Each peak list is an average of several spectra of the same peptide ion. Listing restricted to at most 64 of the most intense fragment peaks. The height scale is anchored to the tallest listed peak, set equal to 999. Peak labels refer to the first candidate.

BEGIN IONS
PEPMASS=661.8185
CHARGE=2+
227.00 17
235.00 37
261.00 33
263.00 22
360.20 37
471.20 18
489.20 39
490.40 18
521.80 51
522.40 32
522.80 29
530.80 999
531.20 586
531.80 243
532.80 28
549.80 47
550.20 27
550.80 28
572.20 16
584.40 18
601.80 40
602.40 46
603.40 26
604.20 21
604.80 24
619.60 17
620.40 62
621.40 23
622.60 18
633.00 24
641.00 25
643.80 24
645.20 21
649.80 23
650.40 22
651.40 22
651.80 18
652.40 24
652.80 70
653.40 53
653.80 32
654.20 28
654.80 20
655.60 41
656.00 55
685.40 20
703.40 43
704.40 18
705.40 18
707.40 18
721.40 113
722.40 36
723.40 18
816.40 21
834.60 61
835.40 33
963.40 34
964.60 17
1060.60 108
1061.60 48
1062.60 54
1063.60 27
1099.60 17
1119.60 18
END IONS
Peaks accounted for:
| m/z | ion |
|---|---|
| 261.00 | y3 |
| 620.40 | y6 |
| 721.40 | y7 |
| 1060.60 | y10 |
| 530.80 | y10++ |
| 263.00 | b2 |
| 1062.60 | b9 |
| 235.00 | a2 |
| 621.40 | y6 isotope |
| 722.40 | y7 isotope |
| 1061.60 | y10 isotope |
| 1063.60 | b9 isotope |
Top candidate: DFPELTMEVGGK 99%
PTMs: none; Formula: C58H91N13O20S; Calculated mass: 1321.6224 Da; Residues whose order the peaks leave open: D1-F2, P3-L5, M7-V9, G10-K12

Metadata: The sample analysed here came from Danio rerio. Fragmentation was carried out by CID. Fragments were measured at unit resolution, so match them within 0.5 m/z.